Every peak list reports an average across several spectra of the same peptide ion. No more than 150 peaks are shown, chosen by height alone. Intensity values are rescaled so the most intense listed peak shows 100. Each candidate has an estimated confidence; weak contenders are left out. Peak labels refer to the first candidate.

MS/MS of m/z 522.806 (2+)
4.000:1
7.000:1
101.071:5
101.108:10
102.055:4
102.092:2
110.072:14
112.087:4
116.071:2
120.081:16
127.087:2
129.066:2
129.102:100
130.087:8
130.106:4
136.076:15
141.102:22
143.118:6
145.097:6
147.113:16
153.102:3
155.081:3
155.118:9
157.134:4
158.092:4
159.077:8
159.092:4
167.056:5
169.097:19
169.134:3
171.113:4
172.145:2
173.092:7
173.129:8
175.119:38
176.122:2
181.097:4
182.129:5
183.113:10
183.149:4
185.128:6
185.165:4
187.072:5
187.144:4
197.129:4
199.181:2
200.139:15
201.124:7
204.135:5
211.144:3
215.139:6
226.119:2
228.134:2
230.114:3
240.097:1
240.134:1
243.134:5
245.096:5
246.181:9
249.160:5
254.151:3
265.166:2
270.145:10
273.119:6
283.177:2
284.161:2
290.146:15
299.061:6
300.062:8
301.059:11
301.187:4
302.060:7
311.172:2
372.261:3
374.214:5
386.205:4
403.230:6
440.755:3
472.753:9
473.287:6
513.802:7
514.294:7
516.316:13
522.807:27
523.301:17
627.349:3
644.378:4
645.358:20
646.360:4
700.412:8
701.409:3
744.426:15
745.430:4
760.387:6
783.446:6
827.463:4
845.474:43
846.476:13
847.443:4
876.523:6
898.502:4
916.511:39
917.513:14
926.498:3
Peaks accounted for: y7+ 845.474, y8+ 916.511, y1+ 175.119, precursor++ 522.807, y5+ 645.358, precursor++ iso1 523.301, y6+ 744.426, b2+ 200.139, y2+ 290.146, y8+ iso1 917.513, y7+ iso1 846.476, y4+ 516.316, b2-NH3+ 183.113, a1+ 101.108, precursor-NH3++ 514.294, precursor-H2O++ 513.802, y3+ 403.230, y2-NH3+ 273.119, b2-H2O+ 182.129, y3-NH3+ 386.205, y1-NH3+ 158.092, y5+ iso1 646.360, y6+ iso1 745.430, Imm-E 102.055, Imm-R-NH3 112.087, y8-H2O+ 898.502, y7-H2O+ 827.463, b3+ 301.187, y5-H2O+ 627.349, b3-H2O+ 283.177, b3-NH3+ 284.161, a2+ 172.145, y1+ iso1 176.122
Assignment: KATVELLN[+0.9840]R
Confidence: 99%
Matched intensity: 42% | Bond coverage: 8 of 8 | Protein: DNA protection during starvation protein (dps, P0ABT2) | Species: Escherichia coli | Stretches of unproven order: none

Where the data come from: Organism: Escherichia coli. Fragmentation | HCD.